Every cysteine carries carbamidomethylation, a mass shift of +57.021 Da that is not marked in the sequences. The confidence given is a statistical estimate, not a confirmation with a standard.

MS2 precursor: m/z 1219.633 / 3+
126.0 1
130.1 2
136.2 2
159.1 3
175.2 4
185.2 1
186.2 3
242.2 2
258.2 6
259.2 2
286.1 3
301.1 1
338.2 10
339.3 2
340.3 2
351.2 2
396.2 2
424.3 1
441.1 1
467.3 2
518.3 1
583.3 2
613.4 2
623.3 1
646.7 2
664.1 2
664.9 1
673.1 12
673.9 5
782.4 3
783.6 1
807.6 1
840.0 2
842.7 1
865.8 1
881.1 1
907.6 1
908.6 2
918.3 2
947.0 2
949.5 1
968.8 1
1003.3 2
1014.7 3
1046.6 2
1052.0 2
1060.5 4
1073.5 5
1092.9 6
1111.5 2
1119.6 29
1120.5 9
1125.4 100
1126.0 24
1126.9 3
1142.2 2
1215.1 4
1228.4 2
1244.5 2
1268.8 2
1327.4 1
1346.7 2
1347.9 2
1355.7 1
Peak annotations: 175.2: y1 +R; 338.2: y2 +Y; 673.1: y12^2; 286.1: b2 +WV; 1092.9: b20^2; 1060.5: y9-17; 258.2: a2
Ranked matches:
#1 WVPPAGGEESLYLRPFVIATEPGLGVRPSNEYR [90%]
PTMs: none; Formula: C168H254N44O48; Explained intensity: 14%; Backbone bonds with an ion: 5 of 32; Protein: Branched-chain-amino-acid aminotransferase (ilvE, A0R066); Organism: Mycolicibacterium smegmatis; Neutral mass: 3655.877 Da

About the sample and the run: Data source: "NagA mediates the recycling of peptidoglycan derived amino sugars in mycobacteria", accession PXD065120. The sample was prepared from Mycolicibacterium smegmatis. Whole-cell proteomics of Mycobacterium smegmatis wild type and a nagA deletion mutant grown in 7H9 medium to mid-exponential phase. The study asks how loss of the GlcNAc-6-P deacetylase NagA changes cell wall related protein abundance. Recorded for this sample: material: whole cells; medium: Middlebrook 7H9; time: mid-exponential phase (OD600 0.8); genotype: nagA deletion mutant. Protease: trypsin. What were the spectra measured on? Orbitrap Fusion. MS2 resolution: low (0.5 m/z tolerance).